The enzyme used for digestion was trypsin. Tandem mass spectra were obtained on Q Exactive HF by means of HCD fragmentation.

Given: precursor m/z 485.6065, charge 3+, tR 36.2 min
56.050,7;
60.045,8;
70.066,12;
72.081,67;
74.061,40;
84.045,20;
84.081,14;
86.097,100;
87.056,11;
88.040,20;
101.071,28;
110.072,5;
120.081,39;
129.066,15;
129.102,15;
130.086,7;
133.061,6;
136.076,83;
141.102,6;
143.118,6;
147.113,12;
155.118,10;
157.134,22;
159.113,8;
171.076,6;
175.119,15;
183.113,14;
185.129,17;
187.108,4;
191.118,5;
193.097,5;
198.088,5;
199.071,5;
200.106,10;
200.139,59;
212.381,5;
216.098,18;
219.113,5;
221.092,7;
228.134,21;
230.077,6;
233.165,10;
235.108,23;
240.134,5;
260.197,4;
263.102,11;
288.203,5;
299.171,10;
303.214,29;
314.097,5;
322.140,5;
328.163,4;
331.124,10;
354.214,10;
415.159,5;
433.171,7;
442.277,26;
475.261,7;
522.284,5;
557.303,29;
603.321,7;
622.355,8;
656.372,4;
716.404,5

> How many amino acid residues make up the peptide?
Residue count: 13.

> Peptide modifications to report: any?
Modifications to report: none.

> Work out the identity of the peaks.
175.119 = y1+ +R, 303.214 = y2+ +K, 475.261 = y4+ +GD, 603.321 = y5+ +Q, 716.404 = y6+ +I, 522.284 = y9++ +AQQ, 228.134 = b2+ +NL, 299.171 = b3+ +A, 87.056 = a1+, 200.139 = a2+, 328.163 = int(AQQ), 84.045 = immonium Q-NH3, 84.081 = immonium K-NH3, 86.097 = immonium L/I, 88.040 = immonium D, 101.071 = immonium Q

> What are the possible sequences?
NLAIAQQIQGDKR
Certainty: 99%

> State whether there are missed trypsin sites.
The enzyme failed to cut after K12, giving a count of 1.